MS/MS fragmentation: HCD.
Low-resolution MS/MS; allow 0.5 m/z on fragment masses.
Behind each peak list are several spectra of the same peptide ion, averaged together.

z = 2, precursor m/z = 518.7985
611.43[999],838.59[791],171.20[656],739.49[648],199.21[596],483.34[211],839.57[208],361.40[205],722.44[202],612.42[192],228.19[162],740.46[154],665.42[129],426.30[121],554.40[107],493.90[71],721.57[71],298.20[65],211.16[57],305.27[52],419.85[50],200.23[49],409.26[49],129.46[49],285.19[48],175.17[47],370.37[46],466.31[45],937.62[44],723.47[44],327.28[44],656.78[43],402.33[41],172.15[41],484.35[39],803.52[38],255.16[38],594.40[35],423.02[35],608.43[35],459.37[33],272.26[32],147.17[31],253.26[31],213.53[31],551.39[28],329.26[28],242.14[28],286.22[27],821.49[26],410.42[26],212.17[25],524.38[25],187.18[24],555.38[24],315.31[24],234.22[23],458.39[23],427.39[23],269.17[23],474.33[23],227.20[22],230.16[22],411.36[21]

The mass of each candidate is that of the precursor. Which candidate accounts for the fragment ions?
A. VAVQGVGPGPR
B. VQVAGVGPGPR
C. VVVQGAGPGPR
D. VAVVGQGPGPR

VVVQGAGPGPR, labeled C. Matching b and y ions: 10 for A, 11 for B, 15 for C and 10 for D.

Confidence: almost certain, 99%
Assignments:
  171.20 a2
  175.17 y1
  199.21 b2
  255.16 y2-NH3
  272.26 y2
  298.20 b3
  329.26 y3
  419.85 y9^2
  426.30 y4 or b4
  483.34 y5 or b5
  554.40 y6 or b6
  611.43 y7
  612.42 y7+i
  722.44 y8-NH3
  723.47 y8-NH3+i
  739.49 y8
  740.46 y8+i
  821.49 y9-NH3
  838.59 y9
  839.57 y9+i
  937.62 y10